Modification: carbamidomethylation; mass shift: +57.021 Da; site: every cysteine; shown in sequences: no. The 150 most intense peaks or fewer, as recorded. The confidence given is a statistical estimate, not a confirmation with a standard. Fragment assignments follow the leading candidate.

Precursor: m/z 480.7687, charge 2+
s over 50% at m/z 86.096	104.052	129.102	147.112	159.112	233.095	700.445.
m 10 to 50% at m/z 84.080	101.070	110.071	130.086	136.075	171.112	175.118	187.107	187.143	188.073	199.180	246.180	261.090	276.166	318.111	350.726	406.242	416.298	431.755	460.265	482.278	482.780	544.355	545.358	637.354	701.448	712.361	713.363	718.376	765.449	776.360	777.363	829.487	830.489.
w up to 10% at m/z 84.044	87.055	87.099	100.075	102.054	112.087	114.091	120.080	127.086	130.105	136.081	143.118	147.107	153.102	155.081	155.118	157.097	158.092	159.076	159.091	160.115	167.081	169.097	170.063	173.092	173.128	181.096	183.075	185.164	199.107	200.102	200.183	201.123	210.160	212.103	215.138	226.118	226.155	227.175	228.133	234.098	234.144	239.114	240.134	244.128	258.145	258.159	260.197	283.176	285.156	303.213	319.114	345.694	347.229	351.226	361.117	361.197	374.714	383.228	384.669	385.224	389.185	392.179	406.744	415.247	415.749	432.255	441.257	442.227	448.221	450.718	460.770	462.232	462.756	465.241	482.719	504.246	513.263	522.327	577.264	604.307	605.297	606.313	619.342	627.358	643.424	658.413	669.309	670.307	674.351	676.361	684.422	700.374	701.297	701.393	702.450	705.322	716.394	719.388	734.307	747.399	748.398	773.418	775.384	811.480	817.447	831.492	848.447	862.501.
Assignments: 84.04 = imm(E-18), 84.08 = imm(K-17), 86.10 = imm(L/I), 87.10 = imm(L/I) isotope, 101.07 = imm(Q), 102.05 = imm(E), 104.05 = imm(M), 112.09 = imm(R-17), 158.09 = y1-17, 175.12 = y1, 233.10 = a2, 234.10 = a2 isotope, 261.09 = b2, 285.16 = GVQ internal, 303.21 = y2, 318.11 = b3, 319.11 = b3 isotope, 350.73 = y6^2, 351.23 = y6^2 isotope, 406.24 = y7-18^2, 406.74 = y7-18^2 isotope, 415.25 = y7^2, 416.30 = y3, 544.36 = y4, 545.36 = y4 isotope, 643.42 = y5, 700.45 = y6, 701.45 = y6 isotope, 702.45 = y6 2nd isotope, 811.48 = y7-18, 829.49 = y7, 830.49 = y7 isotope, 831.49 = y7 2nd isotope
Shortlist:
* MEGVQLKR, 99%
PTMs: none
Theoretical neutral mass: 959.5222 Da
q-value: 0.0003
From protein: TerD domain-containing protein (CUB97_09265, A0A2M8MAZ9)
Another precursor seems to contribute: SVAQEM(ox)GPK, charge 2, m/z 481.73; its peaks: 147.11 = y1, 187.11 = b2, 258.15 = b3, 448.22 = y4, 577.26 = y5, 705.32 = y6, 776.36 = y7

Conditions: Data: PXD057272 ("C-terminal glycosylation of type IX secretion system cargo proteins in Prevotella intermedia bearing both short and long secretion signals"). The biological material was derived from Prevotella intermedia ATCC 25611 = DSM 20706. Sample conditions: strain: ATCC 25611; medium: brain-heart infusion and tryptic soy broth with hemin, vitamin K and cysteine; time: 24 h growth. Proteins were proteolysed with trypsin. The mass spectrometer used for acquisition was Orbitrap Fusion Lumos.